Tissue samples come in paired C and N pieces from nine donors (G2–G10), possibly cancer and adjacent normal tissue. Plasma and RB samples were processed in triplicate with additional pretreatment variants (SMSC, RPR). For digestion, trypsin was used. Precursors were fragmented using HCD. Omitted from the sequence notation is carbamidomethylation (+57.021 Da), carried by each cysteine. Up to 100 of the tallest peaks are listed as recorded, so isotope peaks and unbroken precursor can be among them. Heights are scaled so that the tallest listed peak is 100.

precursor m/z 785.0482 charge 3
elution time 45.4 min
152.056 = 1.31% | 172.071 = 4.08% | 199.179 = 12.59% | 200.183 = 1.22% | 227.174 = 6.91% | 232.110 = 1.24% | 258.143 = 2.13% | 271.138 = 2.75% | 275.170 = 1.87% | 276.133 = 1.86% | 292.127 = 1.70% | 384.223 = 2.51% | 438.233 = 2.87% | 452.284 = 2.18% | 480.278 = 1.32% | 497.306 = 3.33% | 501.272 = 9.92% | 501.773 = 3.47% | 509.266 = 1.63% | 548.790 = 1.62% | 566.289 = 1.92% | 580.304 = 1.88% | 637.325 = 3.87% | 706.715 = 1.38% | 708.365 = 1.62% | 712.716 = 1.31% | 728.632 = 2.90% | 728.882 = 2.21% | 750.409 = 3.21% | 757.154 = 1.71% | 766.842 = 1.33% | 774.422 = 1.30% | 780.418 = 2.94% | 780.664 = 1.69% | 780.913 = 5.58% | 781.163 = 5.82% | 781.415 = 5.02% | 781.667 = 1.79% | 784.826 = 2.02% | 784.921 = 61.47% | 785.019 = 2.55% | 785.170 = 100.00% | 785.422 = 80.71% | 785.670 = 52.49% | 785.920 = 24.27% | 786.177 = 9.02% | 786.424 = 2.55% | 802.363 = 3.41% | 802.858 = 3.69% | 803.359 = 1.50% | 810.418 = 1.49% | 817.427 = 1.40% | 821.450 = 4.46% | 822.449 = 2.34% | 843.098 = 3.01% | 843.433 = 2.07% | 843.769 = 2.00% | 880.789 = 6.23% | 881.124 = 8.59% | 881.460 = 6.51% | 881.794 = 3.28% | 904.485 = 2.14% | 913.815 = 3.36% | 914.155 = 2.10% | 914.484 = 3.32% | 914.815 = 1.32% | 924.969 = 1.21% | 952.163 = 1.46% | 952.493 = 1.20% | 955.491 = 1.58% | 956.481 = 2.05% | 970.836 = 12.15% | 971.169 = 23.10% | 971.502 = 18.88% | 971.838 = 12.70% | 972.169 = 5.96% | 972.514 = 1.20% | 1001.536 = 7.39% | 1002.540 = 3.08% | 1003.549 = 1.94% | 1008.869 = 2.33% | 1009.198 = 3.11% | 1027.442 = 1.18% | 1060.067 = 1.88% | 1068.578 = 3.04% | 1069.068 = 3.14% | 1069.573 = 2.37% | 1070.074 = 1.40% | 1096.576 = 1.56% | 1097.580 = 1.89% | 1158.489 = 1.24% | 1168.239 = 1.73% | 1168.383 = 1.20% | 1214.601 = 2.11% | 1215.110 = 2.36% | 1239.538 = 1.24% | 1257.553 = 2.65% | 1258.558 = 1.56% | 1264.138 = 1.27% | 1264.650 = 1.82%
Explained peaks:
275.170	y2+ +QK
438.233	y3+ +Y
566.289	y4+ +Q
637.325	y5+ +A
750.409	y6+ +L
821.450	y7+ +A
1096.576	y9+ +FQ
548.790	y9++
172.071	b3+ +GGG
1027.442	b11+
1158.489	b12+ +M
1257.553	b13+ +V
258.143	y2-NH3+
1239.538	b13-H2O+
822.449	y7+ iso1
1097.580	y9+ iso1
1258.558	b13+ iso1
Likeliest peptide: GGGYGSTQATFMVFQALAQYQK
Posterior probability: 99%
Alternatives: n/a
Modified residues: none | Elemental formula: C106H157N27O32S | Calculated monoisotopic mass: 2352.1209 Da | Error: +0.8 ppm | Explained intensity: 6% | Neutral mass: 2352.123 Da | Specificity: one end was not made by the enzyme